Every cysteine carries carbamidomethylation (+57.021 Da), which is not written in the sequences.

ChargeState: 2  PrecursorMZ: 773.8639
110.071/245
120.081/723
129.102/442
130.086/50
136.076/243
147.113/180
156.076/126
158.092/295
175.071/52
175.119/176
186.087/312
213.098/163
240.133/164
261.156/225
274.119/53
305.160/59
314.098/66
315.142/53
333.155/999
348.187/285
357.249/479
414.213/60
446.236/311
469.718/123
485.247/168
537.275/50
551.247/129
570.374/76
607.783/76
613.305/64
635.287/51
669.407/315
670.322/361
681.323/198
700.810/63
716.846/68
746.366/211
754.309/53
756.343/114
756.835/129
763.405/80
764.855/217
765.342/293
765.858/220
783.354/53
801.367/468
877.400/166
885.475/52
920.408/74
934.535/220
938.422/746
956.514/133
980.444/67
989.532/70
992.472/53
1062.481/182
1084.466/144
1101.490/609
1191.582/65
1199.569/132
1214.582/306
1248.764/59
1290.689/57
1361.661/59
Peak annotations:
- y1, 147.113
- y2, 261.156
- y3, 348.187
- y4, 485.247
- y5, 613.305
- y6, 670.322
- y7, 801.367
- y8, 938.422
- y8++, 469.718
- y9, 1101.490
- y9++, 551.247
- y10, 1214.582
- y10++, 607.783
- y11++, 681.323
- y12++, 716.846
- b2, 186.087
- b3, 333.155
- b4, 446.236
- b6, 746.366
- b7, 877.400
- b9, 1062.481
- b12++, 700.810
- y1-H2O, 129.102
- y1-NH3, 130.086
- y7-H2O, 783.354
- y8-H2O, 920.408
- y9-NH3, 1084.466
- b3-H2O, 315.142
- a2, 158.092
- a3, 305.160
- precursor-H2O++, 764.855
- precursor-NH3++, 765.342
- int. LYH, 414.213
- immonium H, 110.071
- immonium F, 120.081
- immonium Y, 136.076
Candidates, best first:
1. NAFLYHMGQHSNK (0.99)
Modifications: none
Chemical formula: C68H99N21O19S
Bond coverage: 12 of 12
Species: Homo sapiens
Order not shown by the fragments: none

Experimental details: This one is from Homo sapiens. Fragmentation = HCD.